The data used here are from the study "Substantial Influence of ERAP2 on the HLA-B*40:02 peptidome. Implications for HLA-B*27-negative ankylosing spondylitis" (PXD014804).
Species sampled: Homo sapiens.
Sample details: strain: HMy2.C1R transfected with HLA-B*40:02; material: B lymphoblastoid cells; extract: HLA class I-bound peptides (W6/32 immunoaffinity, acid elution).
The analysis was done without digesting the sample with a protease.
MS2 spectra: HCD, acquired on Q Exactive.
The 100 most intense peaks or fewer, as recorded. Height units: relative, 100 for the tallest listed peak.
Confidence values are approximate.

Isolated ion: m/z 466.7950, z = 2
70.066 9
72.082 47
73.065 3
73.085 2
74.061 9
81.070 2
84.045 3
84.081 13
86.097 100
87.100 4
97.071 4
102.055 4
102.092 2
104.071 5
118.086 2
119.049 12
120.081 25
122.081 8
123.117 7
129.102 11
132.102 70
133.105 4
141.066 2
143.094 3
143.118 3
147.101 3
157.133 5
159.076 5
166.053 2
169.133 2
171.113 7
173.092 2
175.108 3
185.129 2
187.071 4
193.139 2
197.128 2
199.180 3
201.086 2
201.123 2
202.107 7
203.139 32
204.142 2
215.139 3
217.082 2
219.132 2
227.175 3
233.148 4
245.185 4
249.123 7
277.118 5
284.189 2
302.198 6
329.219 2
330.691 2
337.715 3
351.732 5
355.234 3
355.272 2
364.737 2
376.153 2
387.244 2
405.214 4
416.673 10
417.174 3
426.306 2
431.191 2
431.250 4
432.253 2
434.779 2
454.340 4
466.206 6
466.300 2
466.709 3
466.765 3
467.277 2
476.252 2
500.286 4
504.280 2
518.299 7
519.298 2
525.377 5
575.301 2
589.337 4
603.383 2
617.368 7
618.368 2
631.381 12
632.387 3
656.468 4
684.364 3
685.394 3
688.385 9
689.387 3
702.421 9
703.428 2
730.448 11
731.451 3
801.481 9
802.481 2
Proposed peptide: FEKLIVAL
Probability correct: 75%
Could also be: LLQYLVAI, probability 20%
More than one sequence is compatible with the scan.
Fragment annotation (first sequence):
y1 132.102
y2 203.139
y6 656.468
b2 277.118
b3 405.214
b4 518.299
b5 631.381
b6 730.448
b7 801.481
y2-18 185.129
b4-18 500.286
a2 249.123
a5 603.383
internal-VA-28 143.118
internal-VA 171.113
internal-LI-28 199.180
internal-LI 227.175
internal-KLI 355.272
internal-KLIV 454.340
immonium V 72.082
immonium E-18 84.045
immonium K-17 84.081
immonium L/I 86.097
immonium E 102.055
immonium F 120.081
immonium V+i 73.085
immonium L/I+i 87.100
y1+i 133.105
y2+i 204.142
b4+i 519.298
b5+i 632.387
b6+i 731.451
b7+i 802.481